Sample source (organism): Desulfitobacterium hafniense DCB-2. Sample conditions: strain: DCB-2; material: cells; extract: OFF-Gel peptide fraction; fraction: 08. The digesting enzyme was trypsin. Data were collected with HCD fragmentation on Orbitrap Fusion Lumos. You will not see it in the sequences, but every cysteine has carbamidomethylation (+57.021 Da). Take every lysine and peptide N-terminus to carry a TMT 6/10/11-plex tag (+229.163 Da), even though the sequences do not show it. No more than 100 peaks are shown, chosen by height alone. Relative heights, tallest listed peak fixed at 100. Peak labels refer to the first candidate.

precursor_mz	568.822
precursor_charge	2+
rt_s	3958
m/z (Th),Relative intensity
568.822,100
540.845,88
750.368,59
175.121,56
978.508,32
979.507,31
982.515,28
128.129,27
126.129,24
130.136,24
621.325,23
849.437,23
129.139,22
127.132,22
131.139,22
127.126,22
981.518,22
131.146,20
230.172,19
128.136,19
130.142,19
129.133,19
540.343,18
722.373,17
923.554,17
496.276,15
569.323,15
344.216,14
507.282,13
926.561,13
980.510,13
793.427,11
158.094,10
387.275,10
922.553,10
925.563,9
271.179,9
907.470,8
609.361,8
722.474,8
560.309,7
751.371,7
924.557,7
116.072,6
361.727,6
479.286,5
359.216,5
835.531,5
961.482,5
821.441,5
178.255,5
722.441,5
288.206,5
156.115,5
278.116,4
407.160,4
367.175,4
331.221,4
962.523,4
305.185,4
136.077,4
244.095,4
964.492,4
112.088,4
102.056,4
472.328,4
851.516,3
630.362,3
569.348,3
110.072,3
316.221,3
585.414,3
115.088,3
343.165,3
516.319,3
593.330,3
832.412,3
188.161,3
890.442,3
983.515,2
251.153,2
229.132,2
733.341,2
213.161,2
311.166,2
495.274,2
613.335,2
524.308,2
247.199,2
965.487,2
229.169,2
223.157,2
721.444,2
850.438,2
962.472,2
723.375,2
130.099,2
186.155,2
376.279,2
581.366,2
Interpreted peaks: immonium E 102.056, immonium R-NH3 112.088, reporter 126.129, reporter 127.126, reporter 127.132, reporter 128.129, reporter 128.136, reporter 129.133, reporter 129.139, reporter 130.136, reporter 130.142, reporter 131.139, reporter 131.146, immonium Y 136.077, y1-NH3 158.094, y1 175.121, tag ion 230.172, y2-NH3 271.179, y2 288.206, a1 316.221, internal NEV 343.165, b1 344.216, y3 387.275, internal YNE 407.160, a2 479.286, b2 507.282, y4 516.319, parent-NH3²⁺ 560.309, parent²⁺ 568.822, parent²⁺ isotope 569.323, a3 593.330, y5-NH3 613.335, b3 621.325, y5 630.362, a4 722.373, a4 isotope 723.375, b4-NH3 733.341, b4 750.368, b4 isotope 751.371, y6 793.427, a5 821.441, b5-NH3 832.412, b5 849.437, b5 isotope 850.438, b6 962.523
Proposed peptide: NYNEVLR (confidence 99%)
Modified residues: only the fixed ones; Explained intensity: 60%; Order not fixed by the main ion series: none